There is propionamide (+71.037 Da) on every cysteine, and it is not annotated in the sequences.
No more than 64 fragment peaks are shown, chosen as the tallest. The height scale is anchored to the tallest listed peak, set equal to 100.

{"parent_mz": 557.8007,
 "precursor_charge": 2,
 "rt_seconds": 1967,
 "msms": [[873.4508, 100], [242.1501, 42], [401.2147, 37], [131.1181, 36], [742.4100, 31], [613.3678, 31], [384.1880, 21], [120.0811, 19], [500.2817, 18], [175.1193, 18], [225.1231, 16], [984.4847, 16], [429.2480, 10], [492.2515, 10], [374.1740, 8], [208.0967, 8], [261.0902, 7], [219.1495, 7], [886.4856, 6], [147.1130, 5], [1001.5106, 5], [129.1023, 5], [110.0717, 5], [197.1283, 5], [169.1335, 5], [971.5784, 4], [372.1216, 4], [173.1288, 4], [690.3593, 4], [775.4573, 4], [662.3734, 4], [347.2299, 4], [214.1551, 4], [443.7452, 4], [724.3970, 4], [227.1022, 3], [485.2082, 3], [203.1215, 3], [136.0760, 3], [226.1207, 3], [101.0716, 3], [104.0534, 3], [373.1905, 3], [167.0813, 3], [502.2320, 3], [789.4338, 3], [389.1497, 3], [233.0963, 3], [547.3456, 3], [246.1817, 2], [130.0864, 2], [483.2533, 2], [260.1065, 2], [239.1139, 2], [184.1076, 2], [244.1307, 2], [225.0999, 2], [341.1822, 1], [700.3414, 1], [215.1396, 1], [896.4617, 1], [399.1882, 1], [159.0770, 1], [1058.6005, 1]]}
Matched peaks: 175.12 (y1 +R) | 401.21 (y3 +PE) | 500.28 (y4 +V) | 613.37 (y5 +L) | 742.41 (y6 +E) | 873.45 (y7 +M) | 1001.51 (y8 +Q) | 242.15 (b2 +LQ) | 373.19 (b3 +M) | 502.23 (b4 +E) | 384.19 (y3-NH3) | 483.25 (y4-NH3) | 724.40 (y6-H2O) | 984.48 (y8-NH3) | 492.25 (y8-H2O(2+)) | 225.12 (b2-NH3) | 485.21 (b4-NH3) | 214.16 (a2) | 169.13 (int VP-CO) | 197.13 (int VP) | 227.10 (int PE) | 233.10 (int ME-CO) | 260.11 (int QM) | 261.09 (int ME) | 374.17 (int MEL) | 389.15 (int QME) | 101.07 (Q immonium) | 104.05 (M immonium)
Peptide candidates: {"LQMELVPER": "almost certain"}
Modified residues: none | Molecular formula: C48H83N13O15S | Bond coverage: 7 of 8 | Order not fixed by the main ion series: P7-E8
Another precursor seems to contribute: VFQTHSPVIDSITVK, charge 3, m/z 557.64; its peaks: 147.11 (y1) | 246.18 (y2) | 347.23 (y3) | 547.35 (y5) | 662.37 (y6) | 700.34 (b6) | 775.46 (y7) | 896.46 (b8) | 971.58 (y9)

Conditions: The protease here was trypsin. These spectra were measured on Q Exactive.